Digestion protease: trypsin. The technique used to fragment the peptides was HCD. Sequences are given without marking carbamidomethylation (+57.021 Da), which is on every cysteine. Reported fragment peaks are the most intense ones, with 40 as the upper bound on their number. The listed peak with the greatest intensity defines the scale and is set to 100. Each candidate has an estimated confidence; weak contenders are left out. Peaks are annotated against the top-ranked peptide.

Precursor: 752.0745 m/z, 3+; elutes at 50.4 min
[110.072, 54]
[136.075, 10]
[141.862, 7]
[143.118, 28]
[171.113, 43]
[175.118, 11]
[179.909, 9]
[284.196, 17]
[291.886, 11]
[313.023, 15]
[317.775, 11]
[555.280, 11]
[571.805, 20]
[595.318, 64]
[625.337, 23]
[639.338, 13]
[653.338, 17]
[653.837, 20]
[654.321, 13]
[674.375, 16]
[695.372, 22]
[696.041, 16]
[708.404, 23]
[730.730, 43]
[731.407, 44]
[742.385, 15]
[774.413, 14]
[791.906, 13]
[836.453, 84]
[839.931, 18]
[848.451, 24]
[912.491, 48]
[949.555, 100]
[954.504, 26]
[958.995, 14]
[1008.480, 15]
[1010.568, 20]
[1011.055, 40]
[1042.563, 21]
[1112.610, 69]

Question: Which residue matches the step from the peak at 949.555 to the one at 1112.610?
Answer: A residue mass of 163.063, that of tyrosine (Y), matches the observed gap of 163.055.

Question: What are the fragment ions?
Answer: 175.118 y1 | 595.318 y5 | 708.404 y6 | 836.453 y7 | 949.555 y8 | 1112.610 y9 | 625.337 y10++ | 791.906 y13++ | 848.451 y14++ | 912.491 y15++ | 1042.563 y17++ | 695.372 y17+++ | 171.113 b2 | 284.196 b3 | 571.805 b10++ | 653.338 b11++ | 839.931 y14-NH3++ | 143.118 a2 | 110.072 immonium H | 136.075 immonium Y | 653.837 b11++ iso1

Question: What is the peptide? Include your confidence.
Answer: AVLM(ox)KIDAFHYIQLGTVYR [0.99]